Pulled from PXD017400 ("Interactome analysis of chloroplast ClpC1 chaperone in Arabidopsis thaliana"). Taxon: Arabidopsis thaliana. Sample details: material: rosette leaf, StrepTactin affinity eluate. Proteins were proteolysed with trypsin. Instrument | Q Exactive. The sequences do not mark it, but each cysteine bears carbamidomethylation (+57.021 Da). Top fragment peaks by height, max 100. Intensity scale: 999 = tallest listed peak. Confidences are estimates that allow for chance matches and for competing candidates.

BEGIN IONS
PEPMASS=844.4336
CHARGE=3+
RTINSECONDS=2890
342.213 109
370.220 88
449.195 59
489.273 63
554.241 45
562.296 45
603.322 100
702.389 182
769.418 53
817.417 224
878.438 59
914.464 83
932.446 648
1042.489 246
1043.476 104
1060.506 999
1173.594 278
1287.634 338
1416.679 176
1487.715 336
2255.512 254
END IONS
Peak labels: y5 = 603.322, y6 +V = 702.389, y7 +D = 817.417, y8 +D = 932.446, y9 +Q = 1060.506, y10 +I = 1173.594, y11 +N = 1287.634, y12 +E = 1416.679, y13 +A = 1487.715, y9-H2O = 1042.489, y9-NH3 = 1043.476, b9-NH3 = 914.464
Match: AANIYGLDILAENIQDDVNNVTR, 90%
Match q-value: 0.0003
Order not fixed by the main ion series: A1-L10, N19-R23